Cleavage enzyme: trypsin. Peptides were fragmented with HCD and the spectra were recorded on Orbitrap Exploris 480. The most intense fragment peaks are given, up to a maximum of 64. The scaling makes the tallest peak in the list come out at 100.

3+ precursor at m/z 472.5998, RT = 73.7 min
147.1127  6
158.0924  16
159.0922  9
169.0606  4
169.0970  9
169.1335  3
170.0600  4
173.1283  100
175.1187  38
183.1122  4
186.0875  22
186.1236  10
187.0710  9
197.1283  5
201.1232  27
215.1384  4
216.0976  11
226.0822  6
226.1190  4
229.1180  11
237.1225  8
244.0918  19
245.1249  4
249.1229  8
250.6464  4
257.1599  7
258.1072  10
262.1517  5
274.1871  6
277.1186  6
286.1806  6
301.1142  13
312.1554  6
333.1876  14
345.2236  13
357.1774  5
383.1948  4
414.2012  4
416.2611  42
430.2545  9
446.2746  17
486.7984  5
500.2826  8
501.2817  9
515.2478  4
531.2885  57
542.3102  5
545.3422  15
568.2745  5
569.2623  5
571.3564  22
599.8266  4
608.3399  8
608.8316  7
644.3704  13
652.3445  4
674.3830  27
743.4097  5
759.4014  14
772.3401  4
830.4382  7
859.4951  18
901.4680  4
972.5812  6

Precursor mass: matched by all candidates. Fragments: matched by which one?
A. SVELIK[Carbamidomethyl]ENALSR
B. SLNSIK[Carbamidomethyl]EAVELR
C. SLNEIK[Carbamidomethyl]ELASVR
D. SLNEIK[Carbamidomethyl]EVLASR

Answer: D
Number of matched b and y ions: 4 for A, 4 for B, 10 for C and 13 for D.

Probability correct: 90%
Peak assignments:
- 158.0924: y1-NH3
- 173.1283: a2
- 175.1187: y1
- 183.1122: b2-H2O
- 201.1232: b2
- 216.0976: NE-CO internal
- 226.0822: NE-H2O internal
- 229.1180: EV internal
- 244.0918: NE internal
- 245.1249: y2-NH3
- 262.1517: y2
- 333.1876: y3
- 357.1774: LNE internal
- 430.2545: y7^2
- 446.2746: y4
- 486.7984: y8^2
- 542.3102: b9^2
- 545.3422: y5
- 599.8266: y10-NH3^2
- 608.3399: y10^2
- 674.3830: y6
- 859.4951: y7
- 972.5812: y8